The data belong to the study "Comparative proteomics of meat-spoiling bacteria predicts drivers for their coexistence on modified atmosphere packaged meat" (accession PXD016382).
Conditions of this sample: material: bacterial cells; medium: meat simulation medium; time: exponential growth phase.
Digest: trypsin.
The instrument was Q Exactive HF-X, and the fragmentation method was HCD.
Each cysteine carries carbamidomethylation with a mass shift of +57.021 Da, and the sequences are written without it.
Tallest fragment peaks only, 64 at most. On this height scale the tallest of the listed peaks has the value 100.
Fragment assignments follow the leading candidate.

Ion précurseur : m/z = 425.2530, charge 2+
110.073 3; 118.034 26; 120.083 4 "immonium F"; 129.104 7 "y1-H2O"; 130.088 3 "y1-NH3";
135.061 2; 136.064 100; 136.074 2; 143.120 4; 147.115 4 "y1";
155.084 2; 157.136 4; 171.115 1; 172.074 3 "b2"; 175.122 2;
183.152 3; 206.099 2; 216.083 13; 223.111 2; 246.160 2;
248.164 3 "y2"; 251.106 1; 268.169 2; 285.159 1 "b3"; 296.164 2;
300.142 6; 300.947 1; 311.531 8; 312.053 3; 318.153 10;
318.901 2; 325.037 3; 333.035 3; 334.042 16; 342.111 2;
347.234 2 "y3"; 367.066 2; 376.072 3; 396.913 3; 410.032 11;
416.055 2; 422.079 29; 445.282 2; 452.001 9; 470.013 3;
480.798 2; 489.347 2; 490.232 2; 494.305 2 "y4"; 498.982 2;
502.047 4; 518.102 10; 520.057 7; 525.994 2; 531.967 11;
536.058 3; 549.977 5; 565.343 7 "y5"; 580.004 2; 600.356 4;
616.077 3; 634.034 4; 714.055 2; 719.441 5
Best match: NGLAFVTK [highly likely]
PTMs: none
Molecular formula: C39H64N10O11
Intensity explained: 9%
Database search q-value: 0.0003